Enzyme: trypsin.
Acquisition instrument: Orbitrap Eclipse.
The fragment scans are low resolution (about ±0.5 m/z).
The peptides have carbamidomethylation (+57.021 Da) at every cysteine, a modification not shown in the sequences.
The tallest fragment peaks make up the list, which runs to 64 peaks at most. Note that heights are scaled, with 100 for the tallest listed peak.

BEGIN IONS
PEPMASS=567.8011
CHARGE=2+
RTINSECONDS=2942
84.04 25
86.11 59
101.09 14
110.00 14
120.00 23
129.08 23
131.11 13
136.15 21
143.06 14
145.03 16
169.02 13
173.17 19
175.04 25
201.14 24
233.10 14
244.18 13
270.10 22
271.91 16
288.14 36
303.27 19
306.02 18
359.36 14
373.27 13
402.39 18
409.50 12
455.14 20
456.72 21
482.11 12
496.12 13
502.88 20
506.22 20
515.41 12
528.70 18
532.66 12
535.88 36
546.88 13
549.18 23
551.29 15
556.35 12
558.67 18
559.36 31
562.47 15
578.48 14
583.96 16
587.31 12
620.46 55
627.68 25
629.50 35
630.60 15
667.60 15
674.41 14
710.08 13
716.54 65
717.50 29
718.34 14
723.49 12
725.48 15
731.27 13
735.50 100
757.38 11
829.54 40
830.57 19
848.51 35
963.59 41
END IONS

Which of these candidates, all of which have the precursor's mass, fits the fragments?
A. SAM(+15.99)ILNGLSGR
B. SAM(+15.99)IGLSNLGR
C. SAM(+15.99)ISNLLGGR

The answer is C. Matching b and y ions: 5 for A, 4 for B and 9 for C.

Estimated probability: 99%
Peak assignments: [(716.54, "y7"), (86.11, "imm L/I"), (620.46, "b6"), (829.54, "y8"), (288.14, "b3-H2O"), (629.50, "y6"), (717.50, "y7 M+1"), (175.04, "y1"), (506.22, "b5"), (830.57, "y8 M+1"), (402.39, "y4"), (306.02, "b3"), (630.60, "y6 M+1"), (131.11, "a2"), (515.41, "y5")]